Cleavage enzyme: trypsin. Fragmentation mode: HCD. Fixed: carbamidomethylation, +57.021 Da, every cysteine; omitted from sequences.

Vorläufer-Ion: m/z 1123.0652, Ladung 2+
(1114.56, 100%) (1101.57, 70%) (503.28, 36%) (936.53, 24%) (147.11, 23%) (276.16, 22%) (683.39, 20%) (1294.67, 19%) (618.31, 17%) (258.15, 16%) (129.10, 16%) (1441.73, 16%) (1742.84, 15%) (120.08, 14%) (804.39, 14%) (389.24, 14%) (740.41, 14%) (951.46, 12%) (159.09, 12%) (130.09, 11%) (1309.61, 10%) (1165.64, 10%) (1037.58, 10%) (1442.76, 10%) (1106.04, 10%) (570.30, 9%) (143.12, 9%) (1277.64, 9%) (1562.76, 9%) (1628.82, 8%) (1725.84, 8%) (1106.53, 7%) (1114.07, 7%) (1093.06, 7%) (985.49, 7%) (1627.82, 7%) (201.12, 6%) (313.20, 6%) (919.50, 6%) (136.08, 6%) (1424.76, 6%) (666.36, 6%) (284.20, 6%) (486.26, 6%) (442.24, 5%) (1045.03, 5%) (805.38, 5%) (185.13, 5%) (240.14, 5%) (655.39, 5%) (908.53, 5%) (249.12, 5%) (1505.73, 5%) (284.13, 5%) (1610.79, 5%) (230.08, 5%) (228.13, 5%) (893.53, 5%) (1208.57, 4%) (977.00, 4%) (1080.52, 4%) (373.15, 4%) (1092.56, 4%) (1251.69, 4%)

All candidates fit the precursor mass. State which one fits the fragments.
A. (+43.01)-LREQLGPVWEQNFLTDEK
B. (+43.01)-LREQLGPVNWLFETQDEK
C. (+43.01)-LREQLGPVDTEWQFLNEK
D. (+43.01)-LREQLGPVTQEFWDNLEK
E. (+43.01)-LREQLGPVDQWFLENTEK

D
Matched ions (b and y): 13 for A, 13 for B, 15 for C, 26 for D and 13 for E.

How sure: high
Fragment matches: 120.08 is immonium F | 129.10 is a1 | 130.09 is y1-17 | 147.11 is y1 | 159.09 is immonium W | 201.12 is internal VT | 228.13 is internal NL | 230.08 is internal DN | 258.15 is y2-18 | 276.16 is y2 | 313.20 is b2 | 389.24 is y3 | 442.24 is b3 | 486.26 is y4-17 | 503.28 is y4 | 570.30 is b4 | 618.31 is y5 | 655.39 is a5 | 666.36 is b5-17 | 683.39 is b5 | 740.41 is b6 | 804.39 is y6 | 908.53 is a8 | 919.50 is b8-17 | 936.53 is b8 | 951.46 is y7 | 977.00 is b16-17^2+ | 985.49 is b16^2+ | 1037.58 is b9 | 1045.03 is y17^2+ | 1080.52 is y8 | 1114.07 is precursor-18^2+ | 1114.56 is precursor-17^2+ | 1165.64 is b10 | 1208.57 is y9 | 1277.64 is b11-17 | 1294.67 is b11 | 1309.61 is y10 | 1441.73 is b12 | 1505.73 is y12 | 1562.76 is y13 | 1610.79 is b13-17 | 1627.82 is b13 | 1628.82 is b13 isotope | 1725.84 is b14-17 | 1742.84 is b14